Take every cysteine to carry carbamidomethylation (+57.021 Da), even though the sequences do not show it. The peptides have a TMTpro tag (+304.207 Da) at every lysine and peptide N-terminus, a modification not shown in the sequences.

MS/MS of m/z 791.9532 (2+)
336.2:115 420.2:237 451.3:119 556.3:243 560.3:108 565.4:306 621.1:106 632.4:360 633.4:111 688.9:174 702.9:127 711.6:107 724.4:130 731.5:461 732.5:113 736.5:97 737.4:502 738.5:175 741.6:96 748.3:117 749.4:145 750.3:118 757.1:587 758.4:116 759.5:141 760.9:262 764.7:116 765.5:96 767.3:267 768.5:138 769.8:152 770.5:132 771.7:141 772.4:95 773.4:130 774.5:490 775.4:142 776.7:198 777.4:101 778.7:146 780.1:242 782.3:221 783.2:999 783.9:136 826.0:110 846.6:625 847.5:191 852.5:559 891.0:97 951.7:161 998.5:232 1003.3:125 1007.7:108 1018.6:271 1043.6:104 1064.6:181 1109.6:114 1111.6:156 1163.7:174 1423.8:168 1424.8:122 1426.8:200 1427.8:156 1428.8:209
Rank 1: DVLVN[Deamidated]GDNK (very high, 99%)
Calculated mass: 1581.8859 Da
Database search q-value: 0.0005
Source protein: Serine/threonine-protein kinase MRCK alpha (CDC42BPA, Q5VT25)
Residues: 127-135
Species: Homo sapiens
Precursor neutral mass: 1581.892 Da
Residues the ladder does not order: G6-D7
Fragment annotation:
336.2 115 n/a
420.2 237 b1
451.3 119 y1
556.3 243 n/a
560.3 108 n/a
565.4 306 y2
621.1 106 n/a
632.4 360 b3
633.4 111 b3 isotope
688.9 174 n/a
702.9 127 n/a
711.6 107 n/a
724.4 130 n/a
731.5 461 b4
732.5 113 b4 isotope
736.5 97 n/a
737.4 502 y4
738.5 175 y4 isotope
741.6 96 n/a
748.3 117 n/a
749.4 145 n/a
750.3 118 n/a
757.1 587 n/a
758.4 116 n/a
759.5 141 n/a
760.9 262 n/a
764.7 116 n/a
765.5 96 n/a
767.3 267 n/a
768.5 138 n/a
769.8 152 n/a
770.5 132 n/a
771.7 141 n/a
772.4 95 n/a
773.4 130 n/a
774.5 490 n/a
775.4 142 n/a
776.7 198 n/a
777.4 101 n/a
778.7 146 n/a
780.1 242 n/a
782.3 221 n/a
783.2 999 precursor-18(2+)
783.9 136 n/a
826.0 110 n/a
846.6 625 b5
847.5 191 b5 isotope
852.5 559 y5
891.0 97 n/a
951.7 161 n/a
998.5 232 n/a
1003.3 125 n/a
1007.7 108 n/a
1018.6 271 b7
1043.6 104 n/a
1064.6 181 y7
1109.6 114 n/a
1111.6 156 n/a
1163.7 174 y8
1423.8 168 n/a
1424.8 122 n/a
1426.8 200 n/a
1427.8 156 n/a
1428.8 209 n/a

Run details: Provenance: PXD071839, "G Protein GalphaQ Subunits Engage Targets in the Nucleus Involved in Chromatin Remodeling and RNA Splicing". This one is from Homo sapiens. Conditions of this sample: strain: HEK293A; material: cells; extract: streptavidin pulldown of biotinylated proteins; multiplexed conditions: Galphaq(Q209L)-TurboID, Galphaq(wild type)-TurboID, TurboID-CaaX control. Digest: trypsin. Instrument used: Orbitrap Fusion. Fragmentation used: CID. Fragment masses are of low resolution, good to about 0.5 m/z.